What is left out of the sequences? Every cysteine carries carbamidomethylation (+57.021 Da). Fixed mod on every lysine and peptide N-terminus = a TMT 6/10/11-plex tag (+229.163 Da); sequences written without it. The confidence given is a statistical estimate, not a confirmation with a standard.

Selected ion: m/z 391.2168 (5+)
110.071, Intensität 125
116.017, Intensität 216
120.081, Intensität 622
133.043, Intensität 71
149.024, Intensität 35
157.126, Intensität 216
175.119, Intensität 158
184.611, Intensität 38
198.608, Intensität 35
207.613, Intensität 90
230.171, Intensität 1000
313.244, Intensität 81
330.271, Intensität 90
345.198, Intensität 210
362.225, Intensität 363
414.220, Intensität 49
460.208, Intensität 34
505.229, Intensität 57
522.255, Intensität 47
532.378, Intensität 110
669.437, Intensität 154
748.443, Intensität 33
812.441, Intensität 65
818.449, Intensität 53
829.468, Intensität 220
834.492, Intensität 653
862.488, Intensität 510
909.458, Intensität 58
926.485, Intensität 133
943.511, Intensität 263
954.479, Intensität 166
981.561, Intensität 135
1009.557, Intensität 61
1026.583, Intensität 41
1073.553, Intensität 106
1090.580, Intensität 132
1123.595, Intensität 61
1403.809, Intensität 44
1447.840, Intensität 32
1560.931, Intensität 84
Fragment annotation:
m/z 110.071: immonium H
m/z 120.081: immonium F
m/z 133.043: immonium C(cam)
m/z 175.119: y(1)+
m/z 230.171: tag ion
m/z 345.198: b(1)+
m/z 505.229: b(2)+
m/z 532.378: y(2)+
m/z 669.437: y(3)+
m/z 812.441: y(4)-NH3+
m/z 829.468: y(4)+
m/z 834.492: a(3)+
m/z 862.488: b(3)+
m/z 926.485: y(5)-NH3+
m/z 943.511: y(5)+
m/z 981.561: a(4)+
m/z 1009.557: b(4)+
m/z 1073.553: y(6)-NH3+
m/z 1090.580: y(6)+
m/z 1123.595: b(5)+
m/z 1447.840: y(7)+
Top candidate: DCKFNCHKR
Chance of being right: 99%
Mods: only the fixed ones | Formula: C75[13C]12H141N22[15N]3O21S2 | Precursor error: -0.7 ppm | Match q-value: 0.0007 | Precursor neutral mass: 1951.048 Da

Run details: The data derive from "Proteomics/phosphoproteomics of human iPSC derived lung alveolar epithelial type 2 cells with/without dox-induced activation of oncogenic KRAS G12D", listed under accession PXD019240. Organism of origin: Homo sapiens. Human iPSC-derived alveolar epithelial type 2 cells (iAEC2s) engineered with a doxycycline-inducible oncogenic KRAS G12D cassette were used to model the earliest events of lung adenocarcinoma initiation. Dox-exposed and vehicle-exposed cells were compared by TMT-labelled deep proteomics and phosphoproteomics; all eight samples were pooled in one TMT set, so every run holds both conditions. Experimental condition: strain: iPSC line with NKX2-1 GFP and SFTPC tdTomato reporters; material: iPSC-derived alveolar epithelial type 2 cells; genotype: doxycycline-inducible KRAS G12D in AAVS1; extract: whole proteome; tmt mix: doxycycline vs vehicle. Proteolysis was carried out with trypsin. Acquired on Q Exactive HF-X. The peak lists were processed by MaxQuant, which moves fragments of known charge to their 1+ m/z.